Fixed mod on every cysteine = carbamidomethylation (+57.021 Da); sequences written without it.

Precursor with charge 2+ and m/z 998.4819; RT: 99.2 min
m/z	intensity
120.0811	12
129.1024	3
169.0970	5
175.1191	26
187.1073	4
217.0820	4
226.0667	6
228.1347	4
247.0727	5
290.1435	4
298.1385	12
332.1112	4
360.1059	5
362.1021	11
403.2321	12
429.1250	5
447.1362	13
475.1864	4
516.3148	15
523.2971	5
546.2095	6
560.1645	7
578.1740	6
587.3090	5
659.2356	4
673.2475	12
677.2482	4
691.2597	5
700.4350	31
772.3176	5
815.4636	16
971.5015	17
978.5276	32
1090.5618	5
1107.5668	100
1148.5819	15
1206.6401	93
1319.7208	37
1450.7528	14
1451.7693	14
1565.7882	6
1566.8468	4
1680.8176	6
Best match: VSEDDMLVEYDALLLDR
Confidence in the match: almost certain, 99%
Alternative assignments: none close
PTMs: none; Formula: C86H138N20O32S; Calculated monoisotopic mass: 1994.9507 Da; Mass error: -0.7 ppm; Matched intensity: 79%; Taxon: Solanum lycopersicum; Measured neutral mass: 1994.949 Da; Order taken from the database: V1-S2, A12-L13
Peak labels: {"175.1191": "y1 +R", "290.1435": "y2 +D", "403.2321": "y3 +L", "516.3148": "y4 +L", "700.4350": "y6 +AL", "815.4636": "y7 +D", "978.5276": "y8 +Y", "1107.5668": "y9 +E", "1206.6401": "y10 +V", "1319.7208": "y11 +L", "1450.7528": "y12 +M", "1565.7882": "y13 +D", "1680.8176": "y14 +D", "187.1073": "b2 +VS", "546.2095": "b5 +EDD", "677.2482": "b6 +M", "169.0970": "b2-H2O", "298.1385": "b3-H2O", "659.2356": "b6-H2O", "772.3176": "b7-H2O", "217.0820": "internal SE", "247.0727": "internal DM", "332.1112": "internal SED", "360.1059": "internal EDD", "362.1021": "internal DDM", "447.1362": "internal SEDD", "475.1864": "internal DDML"}

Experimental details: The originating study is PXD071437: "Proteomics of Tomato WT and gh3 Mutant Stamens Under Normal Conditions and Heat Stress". Sampled organism(s): Solanum lycopersicum. Enzymatic digestion was performed using trypsin. Acquisition was done on Q Exactive.